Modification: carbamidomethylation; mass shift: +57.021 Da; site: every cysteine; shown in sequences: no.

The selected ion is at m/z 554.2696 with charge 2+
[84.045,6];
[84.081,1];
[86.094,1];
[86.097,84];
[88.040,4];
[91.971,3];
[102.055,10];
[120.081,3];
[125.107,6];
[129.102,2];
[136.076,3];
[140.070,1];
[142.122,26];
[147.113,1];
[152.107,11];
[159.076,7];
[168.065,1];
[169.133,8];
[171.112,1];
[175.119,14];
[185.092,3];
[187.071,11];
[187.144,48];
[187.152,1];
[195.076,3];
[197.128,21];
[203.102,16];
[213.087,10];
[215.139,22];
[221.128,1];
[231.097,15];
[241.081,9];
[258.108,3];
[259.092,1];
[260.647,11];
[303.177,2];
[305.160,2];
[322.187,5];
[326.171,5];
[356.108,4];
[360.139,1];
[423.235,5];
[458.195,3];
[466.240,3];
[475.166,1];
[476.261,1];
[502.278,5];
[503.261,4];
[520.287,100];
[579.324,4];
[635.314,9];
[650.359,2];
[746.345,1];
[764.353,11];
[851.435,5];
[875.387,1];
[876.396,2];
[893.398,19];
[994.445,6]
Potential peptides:
1) LTEEDPTFR (99%)
PTMs: none
Formula: C48H74N12O18
Calculated monoisotopic mass: 1106.5244 Da
Precursor error: +0.2 ppm
Share of listed intensity explained: 79%
Bonds covered: 8 of 8
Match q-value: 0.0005
Observed mass: 1106.525 Da
Fragment assignments:
[84.045,6] (immonium E-18);
[84.081,1] (n/a);
[86.094,1] (n/a);
[86.097,84] (immonium L/I);
[88.040,4] (immonium D);
[91.971,3] (n/a);
[102.055,10] (immonium E);
[120.081,3] (immonium F);
[125.107,6] (n/a);
[129.102,2] (n/a);
[136.076,3] (n/a);
[140.070,1] (n/a);
[142.122,26] (n/a);
[147.113,1] (n/a);
[152.107,11] (n/a);
[159.076,7] (n/a);
[168.065,1] (n/a);
[169.133,8] (n/a);
[171.112,1] (n/a);
[175.119,14] (y1);
[185.092,3] (DP-28 internal);
[187.071,11] (n/a);
[187.144,48] (a2);
[187.152,1] (n/a);
[195.076,3] (n/a);
[197.128,21] (b2-18);
[203.102,16] (TE-28 internal);
[213.087,10] (DP internal);
[215.139,22] (b2);
[221.128,1] (n/a);
[231.097,15] (TE internal);
[241.081,9] (EE-18 internal);
[258.108,3] (n/a);
[259.092,1] (EE internal);
[260.647,11] (y4(2+));
[303.177,2] (n/a);
[305.160,2] (y2-17);
[322.187,5] (y2);
[326.171,5] (b3-18);
[356.108,4] (n/a);
[360.139,1] (TEE internal);
[423.235,5] (y3);
[458.195,3] (n/a);
[466.240,3] (n/a);
[475.166,1] (TEED internal);
[476.261,1] (n/a);
[502.278,5] (y4-18);
[503.261,4] (y4-17);
[520.287,100] (y4);
[579.324,4] (n/a);
[635.314,9] (y5);
[650.359,2] (n/a);
[746.345,1] (y6-18);
[764.353,11] (y6);
[851.435,5] (n/a);
[875.387,1] (y7-18);
[876.396,2] (n/a);
[893.398,19] (y7);
[994.445,6] (y8)

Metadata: The protein sample was treated with trypsin for digestion. Fragment spectra were generated by HCD and measured on Q Exactive.